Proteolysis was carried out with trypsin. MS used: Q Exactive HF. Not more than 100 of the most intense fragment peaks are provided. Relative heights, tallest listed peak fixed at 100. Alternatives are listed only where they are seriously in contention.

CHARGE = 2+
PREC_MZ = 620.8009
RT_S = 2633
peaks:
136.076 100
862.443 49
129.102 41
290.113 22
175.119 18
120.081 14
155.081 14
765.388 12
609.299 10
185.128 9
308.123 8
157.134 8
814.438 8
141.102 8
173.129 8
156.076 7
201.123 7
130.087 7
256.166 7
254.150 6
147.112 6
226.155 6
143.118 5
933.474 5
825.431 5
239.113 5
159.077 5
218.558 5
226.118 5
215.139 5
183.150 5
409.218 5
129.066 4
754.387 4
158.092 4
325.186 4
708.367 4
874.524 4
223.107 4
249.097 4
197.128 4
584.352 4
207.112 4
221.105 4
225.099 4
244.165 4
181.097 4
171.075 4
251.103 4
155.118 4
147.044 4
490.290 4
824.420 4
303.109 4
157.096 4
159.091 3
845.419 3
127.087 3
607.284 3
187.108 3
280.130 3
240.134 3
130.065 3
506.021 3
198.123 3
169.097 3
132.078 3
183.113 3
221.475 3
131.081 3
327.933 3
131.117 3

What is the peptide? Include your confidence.
GSYAPGVAESFR
ID confidence: 0.99

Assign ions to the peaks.
120.081 immonium F | 127.087 internal PG-28 | 129.102 internal GV-28 | 136.076 immonium Y | 141.102 internal AP-28 | 155.081 internal PG | 157.096 internal GV | 158.092 y1-17 | 169.097 internal AP | 175.119 y1 | 223.107 internal SY-28 | 226.118 internal APG | 251.103 internal SY | 254.150 internal PGV | 280.130 a3 | 290.113 b3-18 | 308.123 b3 | 325.186 internal APGV | 409.218 y3 | 609.299 y5 | 708.367 y6 | 765.388 y7 | 845.419 y8-17 | 862.443 y8 | 933.474 y9

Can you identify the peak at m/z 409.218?
The ion at m/z 409.218 is y3, corresponding to the last 3 residues (SFR), charge 1+.